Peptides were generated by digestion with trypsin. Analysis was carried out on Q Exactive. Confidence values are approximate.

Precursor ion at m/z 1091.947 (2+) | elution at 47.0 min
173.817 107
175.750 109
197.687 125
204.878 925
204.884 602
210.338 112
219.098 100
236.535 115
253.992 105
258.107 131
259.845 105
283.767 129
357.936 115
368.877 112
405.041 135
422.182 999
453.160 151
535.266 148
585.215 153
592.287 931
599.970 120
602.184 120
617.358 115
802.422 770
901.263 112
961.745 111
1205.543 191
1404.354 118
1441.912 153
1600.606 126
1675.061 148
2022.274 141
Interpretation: QETEDC[Carbamidomethyl]NTENC[Carbamidomethyl]PIGISC[Carbamidomethyl]R
Probability correct: 0.90
Alternative assignments: none
PTMs: carbamidomethylation on C6, carbamidomethylation on C11 and carbamidomethylation on C17 | Molecular formula: C83H135N27O36S3 | Theoretical neutral mass: 2181.8725 Da | Share of listed intensity explained: 44% | Bond coverage: 6 of 17 | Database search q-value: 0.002 | Observed mass: 2181.879 Da | Residues whose order the peaks leave open: Q1-E2, T3-T8, E9-C11, P12-I13, S16-R18
Assignments: y3 (422.182); y5 (592.287); y7 (802.422); y10 (1205.543); b5-H2O (585.215); y4 (535.266); b2 (258.107)